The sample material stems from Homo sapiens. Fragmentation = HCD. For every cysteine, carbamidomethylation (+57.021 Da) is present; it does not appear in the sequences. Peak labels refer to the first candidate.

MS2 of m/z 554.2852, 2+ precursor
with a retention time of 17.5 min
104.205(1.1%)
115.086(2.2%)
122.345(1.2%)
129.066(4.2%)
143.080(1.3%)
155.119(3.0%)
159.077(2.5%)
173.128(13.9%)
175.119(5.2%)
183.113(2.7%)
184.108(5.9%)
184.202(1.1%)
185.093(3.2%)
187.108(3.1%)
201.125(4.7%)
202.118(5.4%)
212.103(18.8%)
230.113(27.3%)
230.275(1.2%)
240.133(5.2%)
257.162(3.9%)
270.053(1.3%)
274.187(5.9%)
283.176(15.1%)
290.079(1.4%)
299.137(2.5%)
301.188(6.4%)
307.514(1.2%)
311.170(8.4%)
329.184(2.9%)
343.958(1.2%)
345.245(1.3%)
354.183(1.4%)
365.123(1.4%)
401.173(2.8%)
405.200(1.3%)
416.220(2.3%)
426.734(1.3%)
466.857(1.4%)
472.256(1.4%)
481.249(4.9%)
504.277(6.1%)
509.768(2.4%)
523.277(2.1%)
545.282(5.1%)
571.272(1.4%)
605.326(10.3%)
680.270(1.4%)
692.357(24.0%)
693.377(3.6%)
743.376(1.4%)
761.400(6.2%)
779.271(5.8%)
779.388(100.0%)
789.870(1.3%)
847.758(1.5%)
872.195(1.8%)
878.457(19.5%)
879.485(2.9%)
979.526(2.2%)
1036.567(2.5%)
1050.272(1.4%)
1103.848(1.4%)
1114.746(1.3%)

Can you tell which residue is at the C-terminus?
The residue is arginine (R).

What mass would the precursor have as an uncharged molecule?
1106.556 Da, found by subtracting 1.00728 from the m/z and multiplying the difference by 2.

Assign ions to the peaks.
175.119 y1 +R; 274.187 y2 +V; 504.277 y4 +TE; 605.326 y5 +T; 692.357 y6 +S; 779.388 y7 +S; 878.457 y8 +V; 129.066 b2 +AG; 230.113 b3 +T; 329.184 b4 +V; 257.162 y2-17; 481.249 y9-18^2+; 212.103 b3-18; 311.170 b4-18; 202.118 a3; 301.188 a4; 545.282 parent-18^2+; 159.077 int GT; 173.128 int TV-28; 183.113 int TV-18; 187.108 int VS; 201.125 int TV

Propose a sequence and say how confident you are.
AGTVSSTTEVR
Probability correct: 99%

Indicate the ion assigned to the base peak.
mz=779.388; ion=y7; description=the last 7 residues (SSTTEVR), charge 1+

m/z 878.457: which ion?
It is y8 at m/z 878.457: the last 8 residues (VSSTTEVR), charge 1+.